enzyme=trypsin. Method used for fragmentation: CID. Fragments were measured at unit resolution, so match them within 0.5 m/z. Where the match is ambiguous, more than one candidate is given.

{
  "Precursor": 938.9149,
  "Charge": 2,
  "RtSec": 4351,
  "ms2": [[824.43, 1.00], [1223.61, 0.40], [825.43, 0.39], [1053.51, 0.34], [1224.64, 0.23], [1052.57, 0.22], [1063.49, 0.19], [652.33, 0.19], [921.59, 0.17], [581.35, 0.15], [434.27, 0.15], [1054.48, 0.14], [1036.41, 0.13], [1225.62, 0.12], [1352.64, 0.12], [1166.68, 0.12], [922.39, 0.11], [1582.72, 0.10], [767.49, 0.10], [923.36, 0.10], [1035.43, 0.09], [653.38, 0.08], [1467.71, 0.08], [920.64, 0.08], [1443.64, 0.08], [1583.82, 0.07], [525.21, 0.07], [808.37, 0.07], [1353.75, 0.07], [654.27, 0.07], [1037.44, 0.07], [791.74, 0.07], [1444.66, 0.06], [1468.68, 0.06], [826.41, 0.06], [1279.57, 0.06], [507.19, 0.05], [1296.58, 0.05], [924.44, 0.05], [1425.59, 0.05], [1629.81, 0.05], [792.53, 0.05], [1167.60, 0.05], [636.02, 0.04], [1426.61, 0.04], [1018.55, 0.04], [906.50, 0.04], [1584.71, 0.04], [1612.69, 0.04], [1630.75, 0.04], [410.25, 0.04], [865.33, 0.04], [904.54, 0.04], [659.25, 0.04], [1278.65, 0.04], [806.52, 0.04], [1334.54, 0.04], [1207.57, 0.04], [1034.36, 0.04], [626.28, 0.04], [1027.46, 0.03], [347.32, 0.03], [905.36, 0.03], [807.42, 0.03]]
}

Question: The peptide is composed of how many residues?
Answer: Its length is 17 residues.

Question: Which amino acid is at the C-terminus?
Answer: K, lysine.

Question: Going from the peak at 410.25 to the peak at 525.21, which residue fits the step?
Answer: gap=114.96; residue=aspartate (D); residue mass=115.03

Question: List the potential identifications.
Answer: FFDDEGNDIGDAFSVTK
Confidence in the match: 99%

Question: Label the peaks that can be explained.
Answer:
y(8): 824.43
y(12): 1223.61
b(9): 1053.51
y(12) iso1: 1224.64
y(10): 1052.57
y(6): 652.33
y(5): 581.35
y(4): 434.27
b(9) iso1: 1054.48
b(9)-NH3: 1036.41
y(13): 1352.64
y(11): 1166.68
y(15): 1582.72
y(7): 767.49
b(9)-H2O: 1035.43
y(6) iso1: 653.38
y(14): 1467.71
b(13): 1443.64
y(15) iso1: 1583.82
b(4): 525.21
b(7)-NH3: 808.37
y(13) iso1: 1353.75
b(5): 654.27
b(9)-NH3 iso1: 1037.44
b(13) iso1: 1444.66
y(14) iso1: 1468.68
b(12)-NH3: 1279.57
b(4)-H2O: 507.19
b(12): 1296.58
b(13)-H2O: 1425.59
b(15): 1629.81
y(11) iso1: 1167.60
b(15)-NH3: 1612.69
b(15) iso1: 1630.75
b(3): 410.25
y(16)^2: 865.33
b(12)-H2O: 1278.65
y(8)-H2O: 806.52
b(11)-H2O: 1207.57
a(5): 626.28
y(3): 347.32

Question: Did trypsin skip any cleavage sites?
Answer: Zero.

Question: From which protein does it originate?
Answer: GDSL-like Lipase/Acylhydrolase (SAMN02745229_01651, A0A1M5YQJ5, Butyrivibrio fibrisolvens), residues 272 to 288.

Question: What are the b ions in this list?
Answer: b3, b4, b5, b9, b12, b13 and b15.

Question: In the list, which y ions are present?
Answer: y3, y4, y5, y6, y7, y8, y10, y11, y12, y13, y14, y15 and y16.